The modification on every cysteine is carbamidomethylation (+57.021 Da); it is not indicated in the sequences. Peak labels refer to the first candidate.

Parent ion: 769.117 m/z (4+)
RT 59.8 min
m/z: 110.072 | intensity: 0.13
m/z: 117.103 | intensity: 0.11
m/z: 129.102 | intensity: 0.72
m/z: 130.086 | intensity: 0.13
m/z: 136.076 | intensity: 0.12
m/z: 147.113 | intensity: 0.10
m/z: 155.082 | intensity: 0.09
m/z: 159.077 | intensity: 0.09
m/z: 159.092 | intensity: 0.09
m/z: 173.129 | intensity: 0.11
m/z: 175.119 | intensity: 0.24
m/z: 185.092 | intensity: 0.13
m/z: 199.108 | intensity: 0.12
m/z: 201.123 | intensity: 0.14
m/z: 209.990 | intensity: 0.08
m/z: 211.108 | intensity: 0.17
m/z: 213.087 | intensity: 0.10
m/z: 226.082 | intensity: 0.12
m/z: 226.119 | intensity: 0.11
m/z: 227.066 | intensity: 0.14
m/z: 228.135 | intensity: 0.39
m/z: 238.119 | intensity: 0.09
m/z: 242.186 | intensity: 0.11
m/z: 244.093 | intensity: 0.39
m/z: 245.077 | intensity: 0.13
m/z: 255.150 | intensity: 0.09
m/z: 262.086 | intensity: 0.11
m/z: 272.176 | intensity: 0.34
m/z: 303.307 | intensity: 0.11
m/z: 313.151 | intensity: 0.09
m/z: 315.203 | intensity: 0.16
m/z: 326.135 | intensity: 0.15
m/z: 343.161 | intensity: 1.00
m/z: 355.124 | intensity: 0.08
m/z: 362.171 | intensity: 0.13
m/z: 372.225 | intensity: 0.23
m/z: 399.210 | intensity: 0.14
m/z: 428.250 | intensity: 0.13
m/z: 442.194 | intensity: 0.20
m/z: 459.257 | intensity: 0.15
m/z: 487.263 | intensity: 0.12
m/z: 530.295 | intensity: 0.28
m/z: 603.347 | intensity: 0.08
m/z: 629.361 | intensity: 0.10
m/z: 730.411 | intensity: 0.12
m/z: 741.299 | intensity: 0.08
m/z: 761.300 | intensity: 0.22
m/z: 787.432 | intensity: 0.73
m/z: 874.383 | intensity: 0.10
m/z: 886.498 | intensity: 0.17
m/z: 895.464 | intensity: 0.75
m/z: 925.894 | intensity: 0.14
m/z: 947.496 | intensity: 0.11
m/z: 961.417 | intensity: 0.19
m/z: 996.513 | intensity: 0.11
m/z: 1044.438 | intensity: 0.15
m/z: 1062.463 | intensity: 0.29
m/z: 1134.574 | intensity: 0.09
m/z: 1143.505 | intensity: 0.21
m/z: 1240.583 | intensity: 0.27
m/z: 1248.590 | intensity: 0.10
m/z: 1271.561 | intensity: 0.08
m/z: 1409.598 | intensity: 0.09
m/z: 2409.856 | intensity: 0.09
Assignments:
y1-H2O 129.102
y1-NH3 130.086
y1 147.113
b2 159.077
y2-NH3 201.123
internal-GPA 226.119
internal-AGD 244.093
internal-ASGP 313.151
y3 315.203
internal-DQV 343.161
y4 372.225
internal-NQR 399.210
y5 459.257
y6 530.295
y7 629.361
y8 730.411
y9 787.432
y10 886.498
b10 1044.438
b11 1143.505
b12 1271.561
Sequence: GTGGNQREDEVQAGDTTVEDQVGTVASGPAK 90%
Modifications: none; Chemical formula: C123H201N39O53; Calculated monoisotopic mass: 3072.4232 Da; Bonds covered: 13 of 30; Source protein: Leucine-rich repeat flightless-interacting protein 1 (Lrrfip1, Q3UZ39); Species: Mus musculus

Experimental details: Sample organism: Mus musculus. Sample details: strain: C57BL/6J; material: isolated lung alveolar type 2 cells; genotype: Sftpc I73T knock-in with Emc3 deletion in AT2 cells (I73T/CreERT;Emc3 flox/flox). The proteins underwent trypsin digestion. The fragmentation method was HCD, and the measurements were made on Q Exactive HF.